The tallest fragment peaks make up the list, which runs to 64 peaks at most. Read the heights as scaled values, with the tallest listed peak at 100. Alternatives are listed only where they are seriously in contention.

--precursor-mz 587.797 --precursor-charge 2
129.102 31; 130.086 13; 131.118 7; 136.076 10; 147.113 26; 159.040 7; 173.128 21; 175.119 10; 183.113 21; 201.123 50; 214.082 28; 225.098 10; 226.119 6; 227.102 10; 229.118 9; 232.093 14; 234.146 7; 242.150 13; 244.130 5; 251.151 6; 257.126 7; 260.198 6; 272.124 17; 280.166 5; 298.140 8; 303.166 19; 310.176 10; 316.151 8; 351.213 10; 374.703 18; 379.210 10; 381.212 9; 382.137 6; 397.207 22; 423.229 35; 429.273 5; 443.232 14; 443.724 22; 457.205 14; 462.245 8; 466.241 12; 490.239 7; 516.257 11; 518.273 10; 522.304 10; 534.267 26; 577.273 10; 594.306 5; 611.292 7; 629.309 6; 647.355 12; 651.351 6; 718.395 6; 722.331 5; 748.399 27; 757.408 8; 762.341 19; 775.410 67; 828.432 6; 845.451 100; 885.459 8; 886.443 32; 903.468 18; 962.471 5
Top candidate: (carb)-DIQGALHSYK
Chance of being right: 99%
Alternative assignments: none in contention
Formula: C51H79N15O17
Theoretical neutral mass: 1173.5778 Da
Share of listed intensity explained: 41%
Backbone bonds with an ion: 9 of 9
Source protein: Exocyst complex component 8 (EXOC8, Q8IYI6)
Protein positions: 550-559
Taxon: Homo sapiens
Observed mass: 1173.579 Da
Fragment annotation: 775.410 -> y7, 886.443 -> y8-NH3, 129.102 -> y1-H2O, 534.267 -> y4, 147.113 -> y1, 443.724 -> y8-NH3 2+, 397.207 -> y3, 903.468 -> y8, 272.124 -> b2, 457.205 -> b4, 443.232 -> y8-H2O 2+, 242.150 -> internal GAL, 130.086 -> y1-NH3, 647.355 -> y5, 516.257 -> y4-H2O, 310.176 -> y2, 379.210 -> internal GALH, 136.076 -> immonium Y, 885.459 -> y8-H2O, 257.126 -> internal QGA, 159.040 -> b1, 718.395 -> y6, 244.130 -> a2

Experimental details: Sample from Homo sapiens. Sample conditions: clinical group: histologically normal; time: adult; material: monocytes; extract: basic reversed-phase peptide fractionation; method: basic reversed-phase fractionation, LTQ Orbitrap Elite; fraction: 16. Enzyme: trypsin. Fragmentation used: HCD.